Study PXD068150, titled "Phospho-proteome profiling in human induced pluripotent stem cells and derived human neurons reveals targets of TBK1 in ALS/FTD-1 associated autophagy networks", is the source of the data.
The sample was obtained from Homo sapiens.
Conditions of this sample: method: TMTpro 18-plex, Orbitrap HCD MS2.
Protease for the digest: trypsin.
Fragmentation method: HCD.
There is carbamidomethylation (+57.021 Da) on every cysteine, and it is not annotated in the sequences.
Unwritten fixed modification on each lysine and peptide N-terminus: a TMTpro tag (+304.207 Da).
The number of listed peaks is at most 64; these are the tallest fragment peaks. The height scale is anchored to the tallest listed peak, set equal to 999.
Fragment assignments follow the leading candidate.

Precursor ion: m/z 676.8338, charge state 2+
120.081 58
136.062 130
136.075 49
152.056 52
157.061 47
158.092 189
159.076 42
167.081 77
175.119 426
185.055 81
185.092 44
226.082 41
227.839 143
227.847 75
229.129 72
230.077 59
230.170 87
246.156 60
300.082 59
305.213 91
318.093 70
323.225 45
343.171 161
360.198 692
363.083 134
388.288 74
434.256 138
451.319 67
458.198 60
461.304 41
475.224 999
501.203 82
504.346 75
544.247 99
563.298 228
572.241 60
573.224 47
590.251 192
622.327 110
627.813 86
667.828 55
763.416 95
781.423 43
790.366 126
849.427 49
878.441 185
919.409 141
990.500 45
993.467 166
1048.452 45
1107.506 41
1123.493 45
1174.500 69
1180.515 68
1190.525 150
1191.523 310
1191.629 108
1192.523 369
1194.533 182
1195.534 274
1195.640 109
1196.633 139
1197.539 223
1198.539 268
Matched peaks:
mz,ion
175.119,y1
246.156,y2
360.198,y3
475.224,y4
590.251,y5
790.366,y7
919.409,y8
434.256,b1
563.298,b2
763.416,b4
878.441,b5
993.467,b6
1107.506,b7
158.092,y1-NH3
229.129,y2-NH3
343.171,y3-NH3
458.198,y4-NH3
572.241,y5-H2O
573.224,y5-NH3
667.828,parent-H2O²⁺
230.077,internal DN
300.082,internal SDD-H2O
318.093,internal SDD
305.213,cleaved tag
Proposed sequence: EEISDDNAR
Probability: 0.99
Other possibilities: none
Calculated monoisotopic mass: 1351.6540 Da
Precursor error: -0.7 ppm
Cleavages seen: 7 of 8
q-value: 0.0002
From protein: Segment polarity protein dishevelled homolog DVL-2 (DVL2, O14641)